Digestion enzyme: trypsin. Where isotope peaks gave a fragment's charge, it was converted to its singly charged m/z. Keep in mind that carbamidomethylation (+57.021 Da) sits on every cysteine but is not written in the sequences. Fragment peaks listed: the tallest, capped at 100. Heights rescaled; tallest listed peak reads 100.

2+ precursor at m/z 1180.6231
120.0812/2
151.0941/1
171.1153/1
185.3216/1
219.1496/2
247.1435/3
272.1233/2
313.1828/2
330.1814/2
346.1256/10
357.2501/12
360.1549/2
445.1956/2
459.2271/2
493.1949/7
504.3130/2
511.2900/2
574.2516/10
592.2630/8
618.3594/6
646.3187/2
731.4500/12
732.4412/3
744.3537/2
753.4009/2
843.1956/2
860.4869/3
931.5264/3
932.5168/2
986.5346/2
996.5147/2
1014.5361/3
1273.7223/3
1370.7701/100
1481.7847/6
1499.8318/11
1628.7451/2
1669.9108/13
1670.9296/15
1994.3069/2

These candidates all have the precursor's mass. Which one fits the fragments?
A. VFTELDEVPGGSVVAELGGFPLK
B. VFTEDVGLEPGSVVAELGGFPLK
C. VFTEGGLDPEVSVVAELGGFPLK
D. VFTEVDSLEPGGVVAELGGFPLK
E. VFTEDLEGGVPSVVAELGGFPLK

B (VFTEDVGLEPGSVVAELGGFPLK). A count of matched b and y ions gives 8 for A, 12 for B, 7 for C, 8 for D and 8 for E.

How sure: 0.99
Peaks accounted for: {"120.0812": "Imm-F", "219.1496": "a2", "247.1435": "b2", "272.1233": "int DVG", "330.1814": "b3-H2O", "346.1256": "int TED", "357.2501": "y3", "445.1956": "int TEDV", "459.2271": "b4-H2O", "493.1949": "int FTED", "504.3130": "y4", "511.2900": "int PGSVVA", "574.2516": "b5-H2O", "592.2630": "b5", "618.3594": "y6", "731.4500": "y7", "860.4869": "y8", "931.5264": "y9", "1273.7223": "y13", "1370.7701": "y14", "1481.7847": "y15-H2O", "1499.8318": "y15", "1669.9108": "y17"}